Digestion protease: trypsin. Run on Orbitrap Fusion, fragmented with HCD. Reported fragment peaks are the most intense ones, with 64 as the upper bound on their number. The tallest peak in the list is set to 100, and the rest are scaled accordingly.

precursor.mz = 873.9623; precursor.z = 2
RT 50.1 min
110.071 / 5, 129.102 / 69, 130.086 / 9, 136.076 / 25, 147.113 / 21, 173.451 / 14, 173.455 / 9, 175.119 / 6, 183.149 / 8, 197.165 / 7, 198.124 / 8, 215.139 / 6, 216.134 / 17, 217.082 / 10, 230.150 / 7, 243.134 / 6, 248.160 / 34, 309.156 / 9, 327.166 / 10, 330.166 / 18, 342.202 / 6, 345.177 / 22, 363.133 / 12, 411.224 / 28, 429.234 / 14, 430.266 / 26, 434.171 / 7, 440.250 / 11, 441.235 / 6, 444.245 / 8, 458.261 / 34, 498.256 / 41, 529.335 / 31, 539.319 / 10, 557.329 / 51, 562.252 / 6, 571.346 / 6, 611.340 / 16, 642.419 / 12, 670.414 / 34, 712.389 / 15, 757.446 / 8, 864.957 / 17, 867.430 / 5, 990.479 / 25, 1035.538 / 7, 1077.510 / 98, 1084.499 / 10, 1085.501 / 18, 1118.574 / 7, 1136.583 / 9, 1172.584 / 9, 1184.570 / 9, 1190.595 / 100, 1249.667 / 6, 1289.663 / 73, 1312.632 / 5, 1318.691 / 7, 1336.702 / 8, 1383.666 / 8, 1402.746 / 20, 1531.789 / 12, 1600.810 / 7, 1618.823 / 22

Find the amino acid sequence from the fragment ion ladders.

Given a precursor m/z of 873.9623 and a charge of 2+, the neutral mass equals 1745.910 Da.

y series, C-terminal end first, starting from the mass of water plus a proton (19.018):
y1 147.113: +128.095 = K
y2 248.160: +101.047 = T
y3 411.224: +163.064 = Y
y4 498.256: +87.032 = S
y5 611.340: +113.084 = L/I
y6 712.389: +101.049 = T
y8 990.479: +278.090 = a gap that may be D + Y, or F + M, or M + M(+15.99) (this step gives no order)
y9 1077.510: +87.031 = S
y10 1190.595: +113.085 = L/I
y11 1289.663: +99.068 = V
y12 1402.746: +113.083 = L/I
y13 1531.789: +129.043 = E
y14 1618.823: +87.034 = S
From the final y ion to the full peptide (MH+): 128.09 = K

b series, N-terminal end first, starting from the mass of a proton (1.007):
b2 216.134: +215.127 = a gap that may be K + S (this step gives no order)
b3 345.177: +129.043 = E
b4 458.261: +113.084 = L/I
b5 557.329: +99.068 = V
b6 670.414: +113.085 = L/I
b7 757.446: +87.032 = S
b9 1035.538: +278.092 = a gap that may be D + Y, or F + M, or M + M(+15.99) (this step gives no order)
b10 1136.583: +101.045 = T
b11 1249.667: +113.084 = L/I
b12 1336.702: +87.035 = S
b14 1600.810: +264.108 = a gap that may be T + Y (this step gives no order)
Interval from the last b ion to the full peptide (MH+ less H2O): 128.10 = K

What the steps support is KSELVLS{278.092}TLSYTK; they leave the rest open. Mass does not tell L from I, so L stands for either.

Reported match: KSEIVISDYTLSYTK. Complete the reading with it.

DY accounts for the 278.092 gap (calc. 278.090).
The peptide's calculated mass is 1745.909 Da.

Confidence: 99%
Fragment ions: 129.102: y1-H2O, 130.086: y1-NH3, 136.076: imm. Y, 147.113: y1, 198.124: b2-H2O, 215.139: internal TL, 216.134: b2, 217.082: internal SE, 230.150: y2-H2O, 243.134: internal EI, 248.160: y2, 327.166: b3-H2O, 330.166: internal SEI, 342.202: internal EIV, 345.177: b3, 411.224: y3, 429.234: internal SEIV, 430.266: a4, 440.250: b4-H2O, 441.235: b4-NH3, 458.261: b4, 498.256: y4, 529.335: a5, 539.319: b5-H2O, 557.329: b5, 611.340: y5, 642.419: a6, 670.414: b6, 712.389: y6, 757.446: b7, 864.957: precursor-H2O++, 990.479: y8, 1035.538: b9, 1077.510: y9, 1118.574: b10-H2O, 1136.583: b10, 1172.584: y10-H2O, 1190.595: y10, 1249.667: b11, 1289.663: y11, 1318.691: b12-H2O, 1336.702: b12, 1402.746: y12, 1531.789: y13, 1600.810: b14, 1618.823: y14